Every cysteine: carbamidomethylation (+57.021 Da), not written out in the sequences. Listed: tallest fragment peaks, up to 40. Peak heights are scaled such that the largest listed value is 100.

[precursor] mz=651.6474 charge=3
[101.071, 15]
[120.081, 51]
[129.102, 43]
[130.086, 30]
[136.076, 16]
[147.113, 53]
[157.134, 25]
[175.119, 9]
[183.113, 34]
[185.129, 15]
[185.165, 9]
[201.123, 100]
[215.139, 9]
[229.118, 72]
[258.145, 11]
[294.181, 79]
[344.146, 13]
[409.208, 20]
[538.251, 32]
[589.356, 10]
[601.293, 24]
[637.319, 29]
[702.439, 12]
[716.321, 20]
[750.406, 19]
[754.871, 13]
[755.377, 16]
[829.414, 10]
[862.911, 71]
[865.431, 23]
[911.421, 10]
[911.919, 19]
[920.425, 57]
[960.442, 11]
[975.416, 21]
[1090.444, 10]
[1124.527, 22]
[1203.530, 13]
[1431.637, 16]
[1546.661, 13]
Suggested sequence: LDSELRN[Deamidated]MQDLVEDFK, confident, 98%
PTMs: deamidation on N7
Formula: C83H133N21O31S
Error: +0.3 ppm
Bond coverage: 12 of 15
From protein: Keratin, type II cytoskeletal 5 (KRT5, P13647)
Residues: 240-255
Neutral mass: 1951.920 Da
Residues whose order the peaks leave open: S3-E4, L5-N7
Peak identities:
147.113	y1
294.181	y2
409.208	y3
538.251	y4
637.319	y5
750.406	y6
865.431	y7
1124.527	y9
754.871	y12 2+
862.911	y14 2+
920.425	y15 2+
229.118	b2
960.442	b8
1203.530	b10
129.102	y1-H2O
130.086	y1-NH3
911.421	y15-H2O 2+
911.919	y15-NH3 2+
201.123	a2
344.146	internal-VED
101.071	Imm-Q
120.081	Imm-F
755.377	y12 2+ 13C

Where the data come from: The sample was prepared from Homo sapiens. Proteins were cut into peptides with trypsin. Fragmentation was done with HCD.